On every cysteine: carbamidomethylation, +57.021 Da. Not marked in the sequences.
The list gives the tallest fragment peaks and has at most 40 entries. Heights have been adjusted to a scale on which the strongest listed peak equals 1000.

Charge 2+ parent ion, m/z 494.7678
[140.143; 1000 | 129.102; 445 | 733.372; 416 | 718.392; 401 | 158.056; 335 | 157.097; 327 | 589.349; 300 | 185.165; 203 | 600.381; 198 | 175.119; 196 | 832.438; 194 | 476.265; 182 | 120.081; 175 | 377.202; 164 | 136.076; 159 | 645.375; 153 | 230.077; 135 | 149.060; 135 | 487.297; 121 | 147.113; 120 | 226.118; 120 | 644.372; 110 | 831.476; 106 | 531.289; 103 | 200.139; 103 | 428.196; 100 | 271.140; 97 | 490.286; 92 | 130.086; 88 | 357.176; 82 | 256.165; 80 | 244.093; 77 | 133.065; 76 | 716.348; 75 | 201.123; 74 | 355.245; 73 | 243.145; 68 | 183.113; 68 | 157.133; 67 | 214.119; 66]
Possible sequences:
#1 (+43.01)-NIELAVMR: 90%
Modifications: carbamylation on the N-terminus | Formula: C41H73N13O13S | Calculated monoisotopic mass: 987.5172 Da | Precursor mass error: +3.9 ppm | Cleavages seen: 5 of 7 | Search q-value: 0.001 | Protein: Proteasome subunit alpha type-7 (PSMA7, O14818) | Measured neutral mass: 987.521 Da
Interpreted peaks: 175.119: y1 | 476.265: y4 | 589.349: y5 | 718.392: y6 | 831.476: y7 | 158.056: b1 | 271.140: b2 | 243.145: a2

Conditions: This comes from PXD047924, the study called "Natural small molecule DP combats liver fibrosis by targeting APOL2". The biological material was derived from Homo sapiens. Sample details: strain: LX-2; material: hepatic stellate cells (live-cell labeling); comparison: 20 µM DP-PT probe versus 20 µM DP-PT probe plus 100 µM DP. The peptides result from digestion with trypsin. Fragmentation by HCD; spectra measured on Q Exactive.